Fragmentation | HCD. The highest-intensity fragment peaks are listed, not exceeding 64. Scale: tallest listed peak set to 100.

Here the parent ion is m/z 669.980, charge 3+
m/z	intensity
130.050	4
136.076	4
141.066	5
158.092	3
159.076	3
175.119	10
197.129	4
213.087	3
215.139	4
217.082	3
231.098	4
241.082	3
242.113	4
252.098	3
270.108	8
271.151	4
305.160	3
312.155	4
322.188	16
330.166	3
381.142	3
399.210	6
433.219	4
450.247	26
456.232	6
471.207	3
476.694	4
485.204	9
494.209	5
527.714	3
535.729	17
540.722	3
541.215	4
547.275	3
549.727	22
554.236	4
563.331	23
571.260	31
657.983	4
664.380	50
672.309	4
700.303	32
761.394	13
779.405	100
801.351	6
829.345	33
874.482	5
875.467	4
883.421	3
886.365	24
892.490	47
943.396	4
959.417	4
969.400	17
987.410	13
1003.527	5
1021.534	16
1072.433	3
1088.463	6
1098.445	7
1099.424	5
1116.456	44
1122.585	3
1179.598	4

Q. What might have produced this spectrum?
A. RNQGDEEGTEIDTLQFR
How sure: 0.90
Other possibilities: none in contention

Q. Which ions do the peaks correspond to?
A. 141.066 is internal GT-H2O, 158.092 is y1-NH3, 159.076 is internal GT, 175.119 is y1, 197.129 is internal TL-H2O, 213.087 is internal TE-H2O, 215.139 is internal TL, 217.082 is internal DT, 231.098 is internal TE, 271.151 is b2, 305.160 is y2-NH3, 312.155 is internal IDT-H2O, 322.188 is y2, 330.166 is internal IDT, 399.210 is b3, 433.219 is y3-NH3, 450.247 is y3, 456.232 is b4, 485.204 is b9-H2O^2, 494.209 is b9^2, 549.727 is b10-H2O^2, 554.236 is b5-NH3, 563.331 is y4, 571.260 is b5, 664.380 is y5, 672.309 is a6, 700.303 is b6, 761.394 is y6-H2O, 779.405 is y6, 801.351 is a7, 829.345 is b7, 874.482 is y7-H2O, 875.467 is y7-NH3, 886.365 is b8, 892.490 is y7, 959.417 is a9, 969.400 is b9-H2O, 987.410 is b9, 1003.527 is y8-H2O, 1021.534 is y8, 1088.463 is a10, 1098.445 is b10-H2O, 1099.424 is b10-NH3, 1116.456 is b10, 1122.585 is y9, 1179.598 is y10

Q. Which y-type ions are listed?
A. y1, y2, y3, y4, y5, y6, y7, y8, y9 and y10.